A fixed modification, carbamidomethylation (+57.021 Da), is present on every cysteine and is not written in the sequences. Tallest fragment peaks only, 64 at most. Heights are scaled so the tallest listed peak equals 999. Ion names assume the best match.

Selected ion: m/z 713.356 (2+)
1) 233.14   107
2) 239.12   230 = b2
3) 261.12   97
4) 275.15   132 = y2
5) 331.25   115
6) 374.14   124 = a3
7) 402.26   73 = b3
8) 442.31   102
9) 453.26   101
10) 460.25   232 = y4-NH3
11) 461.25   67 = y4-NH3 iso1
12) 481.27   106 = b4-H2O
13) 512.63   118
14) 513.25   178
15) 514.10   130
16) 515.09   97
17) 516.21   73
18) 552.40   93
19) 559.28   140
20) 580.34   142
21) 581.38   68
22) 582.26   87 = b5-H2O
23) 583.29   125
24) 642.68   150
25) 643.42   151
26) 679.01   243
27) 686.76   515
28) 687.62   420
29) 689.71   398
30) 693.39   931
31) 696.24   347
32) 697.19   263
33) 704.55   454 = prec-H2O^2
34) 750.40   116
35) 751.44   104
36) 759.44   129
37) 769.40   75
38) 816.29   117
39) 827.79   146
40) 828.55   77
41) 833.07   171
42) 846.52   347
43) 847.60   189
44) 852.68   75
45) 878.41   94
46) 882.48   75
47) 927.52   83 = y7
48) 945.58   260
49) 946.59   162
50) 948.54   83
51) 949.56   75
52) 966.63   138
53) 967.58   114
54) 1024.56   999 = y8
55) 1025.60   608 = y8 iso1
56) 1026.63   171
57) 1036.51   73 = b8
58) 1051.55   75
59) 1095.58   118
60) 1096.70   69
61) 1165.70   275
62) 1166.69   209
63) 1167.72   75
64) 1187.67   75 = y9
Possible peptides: {"(+27.99)-LPYPTYWSDKK": "80%", "another sequence or form": "20%"}
Measured neutral mass: 1424.697 Da

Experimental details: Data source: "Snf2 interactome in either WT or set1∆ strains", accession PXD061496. The sample was taken from Saccharomyces cerevisiae. Recorded for this sample: material: Snf2-GFP affinity purification; extract: GFP nanobody pull-down, in-gel trypsin digest. The enzyme used for digestion was trypsin. Spectra were acquired on Orbitrap Fusion. MS2 resolution: low (0.5 m/z tolerance).